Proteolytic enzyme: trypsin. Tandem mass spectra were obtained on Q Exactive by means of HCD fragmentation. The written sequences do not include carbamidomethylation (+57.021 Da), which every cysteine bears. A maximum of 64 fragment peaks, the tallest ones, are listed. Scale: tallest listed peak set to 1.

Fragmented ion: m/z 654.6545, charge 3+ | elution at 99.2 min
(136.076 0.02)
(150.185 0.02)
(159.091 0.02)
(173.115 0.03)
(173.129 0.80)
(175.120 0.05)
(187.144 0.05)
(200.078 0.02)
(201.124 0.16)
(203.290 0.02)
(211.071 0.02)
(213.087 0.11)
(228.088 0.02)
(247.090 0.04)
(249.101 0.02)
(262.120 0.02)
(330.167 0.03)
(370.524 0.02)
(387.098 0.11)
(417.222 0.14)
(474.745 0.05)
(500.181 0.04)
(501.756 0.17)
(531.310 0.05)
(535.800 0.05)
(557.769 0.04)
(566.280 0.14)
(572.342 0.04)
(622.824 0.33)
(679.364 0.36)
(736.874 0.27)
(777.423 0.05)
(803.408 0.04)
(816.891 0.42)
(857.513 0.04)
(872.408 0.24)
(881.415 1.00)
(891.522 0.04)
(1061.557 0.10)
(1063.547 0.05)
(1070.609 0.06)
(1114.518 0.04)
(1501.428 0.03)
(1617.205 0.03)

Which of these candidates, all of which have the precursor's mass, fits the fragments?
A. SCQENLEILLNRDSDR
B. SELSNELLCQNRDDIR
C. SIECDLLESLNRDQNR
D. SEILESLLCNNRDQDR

Option C.

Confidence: 99%
Interpreted peaks: a(2) (173.129) | y(1) (175.120) | b(2) (201.124) | b(3) (330.167) | y(3) (417.222) | y(8) 2+ (501.756) | y(9)-NH3 2+ (557.769) | y(9) 2+ (566.280) | y(10) 2+ (622.824) | y(11) 2+ (679.364) | y(12) 2+ (736.874) | y(13) 2+ (816.891) | y(14)-H2O 2+ (872.408) | y(14) 2+ (881.415) | y(9)-NH3 (1114.518)